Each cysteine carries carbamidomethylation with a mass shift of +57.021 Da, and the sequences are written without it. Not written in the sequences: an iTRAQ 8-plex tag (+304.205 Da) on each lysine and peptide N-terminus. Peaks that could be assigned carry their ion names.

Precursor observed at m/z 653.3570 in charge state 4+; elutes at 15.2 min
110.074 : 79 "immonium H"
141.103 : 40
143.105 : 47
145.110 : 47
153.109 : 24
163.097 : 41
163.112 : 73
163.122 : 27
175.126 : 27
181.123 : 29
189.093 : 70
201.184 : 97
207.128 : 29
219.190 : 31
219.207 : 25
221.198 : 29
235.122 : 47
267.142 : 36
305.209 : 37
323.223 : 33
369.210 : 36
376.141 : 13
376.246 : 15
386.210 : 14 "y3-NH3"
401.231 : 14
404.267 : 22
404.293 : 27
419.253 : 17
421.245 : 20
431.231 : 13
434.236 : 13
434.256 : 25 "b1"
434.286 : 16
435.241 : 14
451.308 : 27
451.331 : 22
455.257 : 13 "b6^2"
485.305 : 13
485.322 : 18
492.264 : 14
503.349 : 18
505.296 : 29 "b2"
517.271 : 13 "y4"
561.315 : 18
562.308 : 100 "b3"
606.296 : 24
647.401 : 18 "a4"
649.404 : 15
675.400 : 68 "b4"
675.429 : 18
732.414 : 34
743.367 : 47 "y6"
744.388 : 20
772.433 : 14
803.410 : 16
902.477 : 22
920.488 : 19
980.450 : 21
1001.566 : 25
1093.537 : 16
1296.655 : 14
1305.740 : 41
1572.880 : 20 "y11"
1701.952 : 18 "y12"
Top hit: EAGIPHEVLNAKPENVER
Conf.: 0.90
Modified residues: only the fixed ones
Formula: C100[13C]14H188N32[15N]2O35
Precursor error: -15.2 ppm
Matched intensity: 24%
Observed mass: 2609.399 Da

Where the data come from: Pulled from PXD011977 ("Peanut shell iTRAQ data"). Sample origin: Arachis hypogaea. Experimental condition: run type: fraction series; material: shell; extract: high-pH reversed-phase peptide fraction; itraq channels: mixed treatment conditions. Proteins were cut into peptides with trypsin. The instrument used was TripleTOF 5600.